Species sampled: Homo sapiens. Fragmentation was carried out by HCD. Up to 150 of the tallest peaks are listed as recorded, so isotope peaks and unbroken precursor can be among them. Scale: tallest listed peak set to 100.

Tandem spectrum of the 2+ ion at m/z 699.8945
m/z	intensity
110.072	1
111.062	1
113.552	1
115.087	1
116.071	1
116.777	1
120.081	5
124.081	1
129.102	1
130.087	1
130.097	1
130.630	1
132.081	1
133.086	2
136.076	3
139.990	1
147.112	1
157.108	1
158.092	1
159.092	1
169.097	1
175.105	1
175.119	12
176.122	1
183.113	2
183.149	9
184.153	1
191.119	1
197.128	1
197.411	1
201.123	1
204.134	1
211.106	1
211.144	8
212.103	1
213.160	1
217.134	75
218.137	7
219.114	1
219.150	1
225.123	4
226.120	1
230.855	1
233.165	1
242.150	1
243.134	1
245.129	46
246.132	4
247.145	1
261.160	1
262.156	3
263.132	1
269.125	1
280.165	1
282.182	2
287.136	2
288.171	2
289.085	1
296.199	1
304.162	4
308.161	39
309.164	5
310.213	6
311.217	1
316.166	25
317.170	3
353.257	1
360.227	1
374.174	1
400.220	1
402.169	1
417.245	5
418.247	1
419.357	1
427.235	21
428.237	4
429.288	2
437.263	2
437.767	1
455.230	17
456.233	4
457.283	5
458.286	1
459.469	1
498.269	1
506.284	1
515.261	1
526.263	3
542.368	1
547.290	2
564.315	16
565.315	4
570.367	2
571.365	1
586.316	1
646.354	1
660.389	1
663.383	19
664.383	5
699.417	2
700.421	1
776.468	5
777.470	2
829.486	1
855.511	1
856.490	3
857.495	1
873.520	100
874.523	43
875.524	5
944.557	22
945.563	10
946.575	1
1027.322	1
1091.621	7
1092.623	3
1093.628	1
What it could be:
* [Gln->pyro-Glu]-QVPFAPIVFIER 0.99
PTMs: cyclisation to pyroglutamate on the N-terminus
Matched intensity: 95%
Backbone bonds with an ion: 10 of 11
Source protein: Glutamine--tRNA ligase (QARS1, P47897)
Precursor neutral mass: 1397.774 Da
Order not shown by the fragments: Q1-V2
Fragment matches:
- 120.081: imm. F
- 157.108: y1-H2O
- 158.092: y1-NH3
- 169.097: int. AP
- 175.119: y1
- 176.122: y1 iso1
- 183.113: a2
- 183.149: int. PI-CO
- 184.153: int. PI-CO iso1
- 191.119: int. FA-CO
- 197.128: int. VP
- 211.106: b2
- 211.144: int. PI
- 213.160: int. IV
- 217.134: int. PF-CO
- 218.137: int. PF-CO iso1
- 219.114: int. FA
- 219.150: int. VF-CO
- 225.123: int. IE-H2O
- 233.165: int. FI-CO
- 243.134: int. IE
- 245.129: int. PF
- 246.132: int. PF iso1
- 247.145: int. VF
- 261.160: int. FI
- 280.165: a3
- 282.182: int. API
- 287.136: y2-NH3
- 304.162: y2
- 308.161: b3
- 309.164: b3 iso1
- 310.213: int. PIV
- 311.217: int. PIV iso1
- 316.166: int. PFA
- 317.170: int. PFA iso1
- 360.227: int. IVF
- 400.220: y3-NH3
- 417.245: y3
- 418.247: y3 iso1
- 427.235: a4
- 428.237: a4 iso1
- 437.263: y7++
- 437.767: y7++ iso1
- 455.230: b4
- 456.233: b4 iso1
- 457.283: int. PIVF
- 458.286: int. PIVF iso1
- 498.269: a5
- 526.263: b5
- 547.290: y4-NH3
- 564.315: y4
- 565.315: y4 iso1
- 570.367: int. PIVFI
- 571.365: int. PIVFI iso1
- 646.354: y5-NH3
- 663.383: y5
- 664.383: y5 iso1
- 776.468: y6
- 777.470: y6 iso1
- 855.511: y7-H2O
- 856.490: y7-NH3
- 857.495: y7-NH3 iso1
- 873.520: y7
- 874.523: y7 iso1
- 875.524: y7 iso2
- 944.557: y8
- 945.563: y8 iso1
- 1091.621: y9
- 1092.623: y9 iso1
- 1093.628: y9 iso2